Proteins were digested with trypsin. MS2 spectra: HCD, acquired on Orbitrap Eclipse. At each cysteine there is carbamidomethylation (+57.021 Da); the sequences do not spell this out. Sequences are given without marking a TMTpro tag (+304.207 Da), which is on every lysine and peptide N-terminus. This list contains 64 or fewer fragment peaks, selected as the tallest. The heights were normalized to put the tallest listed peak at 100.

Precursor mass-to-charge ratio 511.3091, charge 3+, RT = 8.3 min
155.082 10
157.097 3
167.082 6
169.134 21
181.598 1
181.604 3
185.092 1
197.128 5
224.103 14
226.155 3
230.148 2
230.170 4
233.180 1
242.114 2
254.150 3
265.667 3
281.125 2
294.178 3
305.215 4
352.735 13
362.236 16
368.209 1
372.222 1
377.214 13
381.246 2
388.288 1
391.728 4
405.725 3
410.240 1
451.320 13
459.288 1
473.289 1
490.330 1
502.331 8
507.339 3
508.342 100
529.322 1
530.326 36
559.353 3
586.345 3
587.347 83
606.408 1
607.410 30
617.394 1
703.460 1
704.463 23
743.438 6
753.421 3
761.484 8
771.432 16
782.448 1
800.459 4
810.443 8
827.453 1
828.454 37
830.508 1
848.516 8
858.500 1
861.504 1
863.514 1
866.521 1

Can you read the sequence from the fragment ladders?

Precursor m/z 511.3091, charge 3+, neutral mass 1530.905 Da.

Reading from the C-terminal end, the y series starts at water plus a proton (19.018):
y1 451.320: +432.302 = K(+304.21)
y2 508.342: +57.022 = G
y3 607.410: +99.068 = V
y4 704.463: +97.053 = P
y5 761.484: +57.021 = G
y6 848.516: +87.032 = S
Delta (MH+ - last y): 683.40 = residues left unassigned

For the b series, read from the N-terminus and start from a proton (1.007):
b1 362.236: +361.229 = G with the terminal +304.21
b2 459.288: +97.052 = P
b3 530.326: +71.038 = A
b4 587.347: +57.021 = G
b6 771.432: +184.085 = a mass that would fit P + S
b7 828.454: +57.022 = G

Between the cleavages of b 587.347 and y 848.516, by the precursor mass: 97.06 = P

We match the spectrum to GPAGPSGPVGK, calculated mass 1530.902 Da.

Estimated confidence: high
Fragment matches: int. GP 155.082; int. VG 157.097; int. PS-H2O 167.082; int. PV-CO 169.134; int. PS 185.092; int. PV 197.128; int. GPS-H2O 224.103; int. GPS 242.114; int. GPV 254.150; intact tag 305.215; y4++ 352.735; b1 362.236; y5++ 381.246; y1 451.320; b2 459.288; y7++ 473.289; y2-H2O 490.330; a3 502.331; y2 508.342; b3 530.326; a4 559.353; b4 587.347; y3 607.410; y4 704.463; a6 743.438; b6-H2O 753.421; y5 761.484; b6 771.432; a7 800.459; b7-H2O 810.443; b7 828.454; y6-H2O 830.508; y6 848.516